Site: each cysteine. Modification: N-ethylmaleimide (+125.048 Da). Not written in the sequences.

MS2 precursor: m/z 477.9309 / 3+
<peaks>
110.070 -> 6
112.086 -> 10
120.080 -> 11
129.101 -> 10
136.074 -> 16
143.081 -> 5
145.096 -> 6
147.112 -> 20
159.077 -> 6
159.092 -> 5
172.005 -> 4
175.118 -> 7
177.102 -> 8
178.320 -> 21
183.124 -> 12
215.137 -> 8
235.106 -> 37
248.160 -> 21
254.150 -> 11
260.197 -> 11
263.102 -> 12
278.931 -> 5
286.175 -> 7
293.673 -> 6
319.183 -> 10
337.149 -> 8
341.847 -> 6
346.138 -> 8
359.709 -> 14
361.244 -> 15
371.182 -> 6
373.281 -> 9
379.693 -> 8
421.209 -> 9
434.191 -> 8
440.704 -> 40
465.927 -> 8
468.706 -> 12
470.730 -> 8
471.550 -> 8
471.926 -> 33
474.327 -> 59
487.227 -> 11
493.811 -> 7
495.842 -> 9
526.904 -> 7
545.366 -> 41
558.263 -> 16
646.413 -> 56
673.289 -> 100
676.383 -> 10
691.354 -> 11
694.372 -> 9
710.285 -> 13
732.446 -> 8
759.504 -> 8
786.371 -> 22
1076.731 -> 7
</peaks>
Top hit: GGRTDADLTAIITK, 0.99
Molecular formula: C60H106N18O22
Share of listed intensity explained: 52%
Bond coverage: 9 of 13
Order not shown by the fragments: G1-D5
Ion assignments:
  112.086 Imm-R-NH3
  129.101 y1-H2O+
  147.112 y1+
  215.137 internal LT
  248.160 y2+
  286.175 internal LTA
  337.149 b7++
  361.244 y3+
  470.730 b10-H2O++
  471.926 p-H2O+++
  474.327 y4+
  487.227 b5+
  545.366 y5+
  558.263 b6+
  646.413 y6+
  673.289 b7+
  759.504 y7+
  786.371 b8+

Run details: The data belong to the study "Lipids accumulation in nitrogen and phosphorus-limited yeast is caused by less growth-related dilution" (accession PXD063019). The study covers Yarrowia lipolytica and Rhodotorula toruloides. Sample conditions: strain: IFO0880; material: cells; method: label-free data-dependent acquisition, Orbitrap Fusion Lumos. For digestion, trypsin was used. For these spectra the fragmentation method was HCD.